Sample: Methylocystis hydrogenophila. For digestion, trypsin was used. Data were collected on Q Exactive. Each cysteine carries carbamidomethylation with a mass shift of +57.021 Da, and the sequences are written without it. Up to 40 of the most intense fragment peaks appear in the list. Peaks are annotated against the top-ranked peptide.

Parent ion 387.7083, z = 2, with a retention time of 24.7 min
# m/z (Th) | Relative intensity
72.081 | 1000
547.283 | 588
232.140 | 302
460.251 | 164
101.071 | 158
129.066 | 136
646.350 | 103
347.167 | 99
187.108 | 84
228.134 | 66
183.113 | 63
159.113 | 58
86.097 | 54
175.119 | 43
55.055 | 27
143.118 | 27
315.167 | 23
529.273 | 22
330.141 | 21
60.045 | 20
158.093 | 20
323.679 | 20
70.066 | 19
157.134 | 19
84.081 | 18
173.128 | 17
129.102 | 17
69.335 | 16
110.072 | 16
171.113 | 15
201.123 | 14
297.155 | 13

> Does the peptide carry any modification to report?
Modifications to report: none.

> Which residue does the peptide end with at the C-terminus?
Arginine, R.

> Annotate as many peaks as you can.
y1 +R 175.119; y2 +G 232.140; y3 +D 347.167; y4 +L 460.251; y5 +S 547.283; y6 +V 646.350; y6 2+ 323.679; b2 +GA 129.066; b3 +V 228.134; b4 +S 315.167; y1-NH3 158.093; y3-NH3 330.141; y5-H2O 529.273; b4-H2O 297.155; a2 101.071; int(AV-CO) 143.118; int(VS-CO) 159.113; int(AV) 171.113; int(SL-CO) 173.128; int(SL-H2O) 183.113; int(VS) 187.108; int(SL) 201.123; immonium S 60.045; immonium V 72.081; immonium L/I 86.097

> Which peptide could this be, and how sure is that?
GAVSLDGR
Assignment confidence: 99%

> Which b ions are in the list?
b2, b3 and b4.

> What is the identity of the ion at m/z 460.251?
The annotation at m/z 460.251 is y4, which stands for the last 4 residues (LDGR), charge 1+.